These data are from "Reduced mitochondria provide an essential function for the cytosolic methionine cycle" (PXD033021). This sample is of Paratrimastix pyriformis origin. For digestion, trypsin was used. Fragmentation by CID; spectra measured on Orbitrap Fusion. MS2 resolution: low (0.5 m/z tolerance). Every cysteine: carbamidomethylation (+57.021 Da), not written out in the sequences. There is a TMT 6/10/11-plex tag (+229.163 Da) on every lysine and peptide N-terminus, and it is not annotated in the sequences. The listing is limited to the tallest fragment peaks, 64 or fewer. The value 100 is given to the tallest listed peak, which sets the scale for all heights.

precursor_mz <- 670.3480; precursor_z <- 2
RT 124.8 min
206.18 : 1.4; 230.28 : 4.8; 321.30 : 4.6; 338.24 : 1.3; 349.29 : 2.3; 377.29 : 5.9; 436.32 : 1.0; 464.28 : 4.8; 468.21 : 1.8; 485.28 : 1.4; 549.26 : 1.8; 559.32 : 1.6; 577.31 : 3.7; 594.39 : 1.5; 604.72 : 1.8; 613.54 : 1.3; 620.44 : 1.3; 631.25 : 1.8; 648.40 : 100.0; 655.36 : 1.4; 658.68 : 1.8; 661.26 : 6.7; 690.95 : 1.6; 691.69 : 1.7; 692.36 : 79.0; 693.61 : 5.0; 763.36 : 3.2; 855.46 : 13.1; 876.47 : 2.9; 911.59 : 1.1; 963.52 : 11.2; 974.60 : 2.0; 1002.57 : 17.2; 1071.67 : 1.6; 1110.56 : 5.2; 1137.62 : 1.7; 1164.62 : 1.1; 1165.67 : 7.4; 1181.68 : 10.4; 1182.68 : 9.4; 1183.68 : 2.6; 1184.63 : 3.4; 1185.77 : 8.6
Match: FSIDYFYR
Posterior probability: 99%
Mass error: +0.2 ppm; Matched intensity: 77%; Cleavages seen: 7 of 7; From protein: 4-alpha-glucanotransferase (PAPYR_1866, A0ABQ8UTR8); Protein positions: 796-803; Species: Paratrimastix pyriformis; Observed mass: 1338.681 Da; Order not fixed by the main ion series: none
Ion assignments:
| m/z | ion |
|---|---|
| 338.24 | y2 |
| 485.28 | y3 |
| 648.40 | y4 |
| 763.36 | y5 |
| 876.47 | y6 |
| 963.52 | y7 |
| 377.29 | b1 |
| 464.28 | b2 |
| 577.31 | b3 |
| 692.36 | b4 |
| 855.46 | b5 |
| 1002.57 | b6 |
| 1165.67 | b7 |
| 321.30 | y2-NH3 |
| 349.29 | a1 |
| 436.32 | a2 |
| 661.26 | parent-H2O^2 |